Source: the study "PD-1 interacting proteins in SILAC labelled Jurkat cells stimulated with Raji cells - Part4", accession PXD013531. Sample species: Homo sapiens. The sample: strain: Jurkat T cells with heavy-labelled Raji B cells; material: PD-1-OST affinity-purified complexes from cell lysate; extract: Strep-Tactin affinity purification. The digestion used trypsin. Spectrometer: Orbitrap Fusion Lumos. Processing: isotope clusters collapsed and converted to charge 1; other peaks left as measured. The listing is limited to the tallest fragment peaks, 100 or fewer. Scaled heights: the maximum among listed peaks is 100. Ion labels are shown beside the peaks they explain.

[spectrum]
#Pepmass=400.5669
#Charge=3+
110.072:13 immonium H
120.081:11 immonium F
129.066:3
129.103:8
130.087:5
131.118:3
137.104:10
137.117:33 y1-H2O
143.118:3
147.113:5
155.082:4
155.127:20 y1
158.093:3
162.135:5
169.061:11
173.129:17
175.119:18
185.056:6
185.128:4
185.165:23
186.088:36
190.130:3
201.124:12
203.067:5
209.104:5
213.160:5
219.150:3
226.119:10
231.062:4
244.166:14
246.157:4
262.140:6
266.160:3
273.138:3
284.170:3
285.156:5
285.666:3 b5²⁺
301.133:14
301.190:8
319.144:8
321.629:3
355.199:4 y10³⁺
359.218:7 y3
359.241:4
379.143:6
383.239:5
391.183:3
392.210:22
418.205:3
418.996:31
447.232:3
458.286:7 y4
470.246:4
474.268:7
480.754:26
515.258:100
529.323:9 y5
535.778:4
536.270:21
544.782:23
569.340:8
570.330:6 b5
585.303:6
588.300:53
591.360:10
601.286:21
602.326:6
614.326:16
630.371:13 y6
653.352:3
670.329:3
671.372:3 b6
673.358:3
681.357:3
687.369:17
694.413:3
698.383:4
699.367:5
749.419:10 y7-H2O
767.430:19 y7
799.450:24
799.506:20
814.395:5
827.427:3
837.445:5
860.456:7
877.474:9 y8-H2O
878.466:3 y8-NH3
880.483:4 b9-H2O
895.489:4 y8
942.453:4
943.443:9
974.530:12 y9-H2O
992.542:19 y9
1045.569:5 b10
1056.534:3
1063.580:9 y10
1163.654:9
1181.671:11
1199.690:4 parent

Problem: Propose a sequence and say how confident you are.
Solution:
#1 K[+8.0142]APQHTAVGFK[+8.0142] [0.99]